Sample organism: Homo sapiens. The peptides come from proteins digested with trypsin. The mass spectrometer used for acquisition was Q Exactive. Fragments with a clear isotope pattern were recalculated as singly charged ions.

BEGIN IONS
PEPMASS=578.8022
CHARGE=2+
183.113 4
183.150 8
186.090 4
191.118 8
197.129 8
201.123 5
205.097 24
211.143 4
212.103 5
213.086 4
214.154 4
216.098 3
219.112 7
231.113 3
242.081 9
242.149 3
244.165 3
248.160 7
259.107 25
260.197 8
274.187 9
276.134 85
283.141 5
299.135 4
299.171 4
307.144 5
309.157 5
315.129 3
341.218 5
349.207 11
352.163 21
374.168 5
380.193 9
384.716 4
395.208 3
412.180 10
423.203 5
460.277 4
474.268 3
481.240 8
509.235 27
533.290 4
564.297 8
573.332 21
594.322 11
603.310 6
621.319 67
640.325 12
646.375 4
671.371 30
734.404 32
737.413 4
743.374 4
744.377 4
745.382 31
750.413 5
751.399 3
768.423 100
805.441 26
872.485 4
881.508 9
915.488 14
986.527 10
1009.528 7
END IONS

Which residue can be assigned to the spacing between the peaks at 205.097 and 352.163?
The interval measures 147.066 and matches phenylalanine (F), residue mass 147.068.

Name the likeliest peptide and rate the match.
* FGFAIGSQTTK, firm

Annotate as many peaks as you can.
205.097 b2
242.149 internal-AIG
248.160 y2
276.134 internal-GFA
349.207 y3
352.163 b3
374.168 internal-GSQT
395.208 a4
423.203 b4
564.297 y5
603.310 y6-H2O
621.319 y6
734.404 y7
805.441 y8
1009.528 y10

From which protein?
PEST proteolytic signal-containing nuclear protein (PCNP, Q8WW12), residues 71 to 81.